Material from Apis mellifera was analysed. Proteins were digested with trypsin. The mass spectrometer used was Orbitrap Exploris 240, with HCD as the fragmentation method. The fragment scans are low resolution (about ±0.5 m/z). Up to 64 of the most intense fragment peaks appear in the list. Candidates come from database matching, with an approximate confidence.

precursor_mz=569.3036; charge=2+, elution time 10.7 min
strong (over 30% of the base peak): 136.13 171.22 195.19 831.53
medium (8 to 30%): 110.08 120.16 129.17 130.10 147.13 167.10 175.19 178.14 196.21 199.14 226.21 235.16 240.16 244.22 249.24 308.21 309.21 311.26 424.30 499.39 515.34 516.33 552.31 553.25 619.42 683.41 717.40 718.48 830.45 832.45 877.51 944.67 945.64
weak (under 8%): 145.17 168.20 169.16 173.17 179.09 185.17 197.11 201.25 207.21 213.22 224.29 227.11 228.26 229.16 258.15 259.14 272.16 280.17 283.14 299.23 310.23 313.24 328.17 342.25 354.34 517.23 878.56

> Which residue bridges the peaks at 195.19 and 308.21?
Delta = 113.02; match: leucine or isoleucine (L/I) (residue mass 113.08).

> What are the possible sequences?
1. GHIISDSGPVR - firm

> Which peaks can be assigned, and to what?
195.19  b(2)
308.21  b(3)
167.10  a(2)
515.34  y(5)
110.08  imm(H)
175.19  y(1)
830.45  y(8)
717.40  y(7)
280.17  a(3)
354.34  y(3)-NH3
258.15  y(5)^2